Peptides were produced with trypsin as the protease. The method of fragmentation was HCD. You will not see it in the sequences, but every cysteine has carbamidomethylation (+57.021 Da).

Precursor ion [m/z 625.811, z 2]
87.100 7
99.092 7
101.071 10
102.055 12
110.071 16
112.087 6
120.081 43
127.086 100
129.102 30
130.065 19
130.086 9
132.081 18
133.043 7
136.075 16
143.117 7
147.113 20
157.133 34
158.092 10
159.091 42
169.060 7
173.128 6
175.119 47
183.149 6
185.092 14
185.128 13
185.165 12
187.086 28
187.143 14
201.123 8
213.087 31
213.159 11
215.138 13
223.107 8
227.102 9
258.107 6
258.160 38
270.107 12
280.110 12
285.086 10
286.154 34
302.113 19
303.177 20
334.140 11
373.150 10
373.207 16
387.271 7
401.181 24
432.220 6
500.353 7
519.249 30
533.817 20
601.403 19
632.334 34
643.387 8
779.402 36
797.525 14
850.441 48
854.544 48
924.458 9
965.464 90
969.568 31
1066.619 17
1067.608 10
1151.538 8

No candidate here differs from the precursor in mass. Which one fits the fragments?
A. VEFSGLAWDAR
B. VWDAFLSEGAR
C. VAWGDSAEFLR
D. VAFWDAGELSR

(B)

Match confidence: 0.99
What each peak is:
y9	965.464
y8	850.441
y1	175.119
imm F	120.081
imm W	159.091
a2	258.160
y7	779.402
y6	632.334
b2	286.154
y5	519.249
b3	401.181
y3	303.177
imm E	102.055
internal DAF	334.140
internal WDA	373.150
y1-NH3	158.092
y10	1151.538
internal EGA	258.107
imm R-NH3	112.087
y4	432.220